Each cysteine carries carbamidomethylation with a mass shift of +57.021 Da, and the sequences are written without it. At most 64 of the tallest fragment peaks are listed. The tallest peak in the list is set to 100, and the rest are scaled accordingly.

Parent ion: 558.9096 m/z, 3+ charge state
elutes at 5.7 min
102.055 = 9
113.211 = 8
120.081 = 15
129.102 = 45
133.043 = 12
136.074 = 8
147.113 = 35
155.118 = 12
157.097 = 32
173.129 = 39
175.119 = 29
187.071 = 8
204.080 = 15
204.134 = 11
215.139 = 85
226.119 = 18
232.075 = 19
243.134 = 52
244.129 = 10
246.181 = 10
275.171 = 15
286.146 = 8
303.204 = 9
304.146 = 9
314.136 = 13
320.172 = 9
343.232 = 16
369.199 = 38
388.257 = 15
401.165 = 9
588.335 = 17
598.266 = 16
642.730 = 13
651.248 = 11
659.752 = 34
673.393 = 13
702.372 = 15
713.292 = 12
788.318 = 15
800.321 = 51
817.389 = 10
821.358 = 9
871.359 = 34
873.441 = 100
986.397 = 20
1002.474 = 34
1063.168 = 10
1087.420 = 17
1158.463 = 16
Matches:
  VGSICATDASDNDGHR - 99%
Molecular formula: C64H103N23O28S; Monoisotopic mass: 1673.7064 Da; Explained intensity: 39%; Bonds covered: 13 of 15; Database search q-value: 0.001; Measured neutral mass: 1673.707 Da; Residues the ladder does not order: N12-D13, G14-H15
Interpreted peaks: {"175.12": "y1", "369.20": "y3", "598.27": "y5", "713.29": "y6", "800.32": "y7", "871.36": "y8", "986.40": "y9", "1087.42": "y10", "1158.46": "y11", "659.75": "y12(2+)", "788.32": "y15(2+)", "157.10": "b2", "244.13": "b3", "651.25": "y12-17(2+)", "226.12": "b3-18", "129.10": "a2", "133.04": "C(cam) immonium"}

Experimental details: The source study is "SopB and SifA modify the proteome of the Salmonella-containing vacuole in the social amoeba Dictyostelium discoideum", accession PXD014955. Organisms in this study: Dictyostelium discoideum and Salmonella enterica subsp. enterica serovar Typhimurium str. 14028S. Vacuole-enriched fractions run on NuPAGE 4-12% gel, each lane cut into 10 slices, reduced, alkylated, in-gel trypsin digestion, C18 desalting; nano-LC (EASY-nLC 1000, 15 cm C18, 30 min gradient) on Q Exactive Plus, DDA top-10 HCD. Sample conditions: fraction: gel slice 6. Protease for the digest: trypsin. For these spectra the fragmentation method was HCD.